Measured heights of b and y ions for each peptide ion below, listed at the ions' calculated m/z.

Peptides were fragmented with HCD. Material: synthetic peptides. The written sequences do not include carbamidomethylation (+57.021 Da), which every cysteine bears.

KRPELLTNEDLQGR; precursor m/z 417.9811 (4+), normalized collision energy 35
175.119 54 y1
180.603 3 y3++
232.140 59 y2
237.145 3 y4++
285.203 8 b2
312.695 14 b5++
360.199 100 y3
361.205 16 b9+++
369.237 15 b6++
419.761 10 b7++
473.283 64 y4
476.782 21 b8++
511.299 10 b4
541.304 9 b9++
588.310 33 y5
598.817 20 b10++
624.383 29 b5
717.353 5 y6
737.467 28 b6
838.515 11 b7
952.557 4 b8

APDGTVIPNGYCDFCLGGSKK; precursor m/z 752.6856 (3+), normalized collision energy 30
147.113 58 y1
169.097 57 b2
275.208 16 y2
284.124 31 b3
341.146 28 b4
419.261 13 y4
442.193 13 b5
448.737 33 y8++
476.283 82 y5
506.250 20 y9++
541.262 69 b6
586.265 42 y10++
589.367 32 y6
654.346 100 b7
667.797 27 y11++
696.308 57 y12++
749.397 74 y7
801.856 85 y14++
858.398 21 y15++
896.466 49 y8
922.463 22 b10
1011.493 89 y9
1171.523 68 y10
1391.608 23 y12
1602.704 15 y14

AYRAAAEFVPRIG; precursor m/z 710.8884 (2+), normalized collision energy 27
235.108 16 b2
391.209 35 b3
442.277 44 y4
541.346 13 y5
593.838 8 y11++
616.830 100 b11++
673.372 45 b12++
675.370 8 y12++
688.414 65 y6
733.363 58 b7
817.457 21 y7
880.431 22 b8
888.494 29 y8
959.531 29 y9
979.500 74 b9
1030.568 56 y10

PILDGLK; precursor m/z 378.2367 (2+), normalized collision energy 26
147.113 22 y1
211.144 29 b2
260.197 4 y2
317.218 25 y3
324.228 3 b3
432.245 12 y4
439.255 8 b4
496.277 5 b5
545.329 100 y5
609.361 2 b6
658.413 58 y6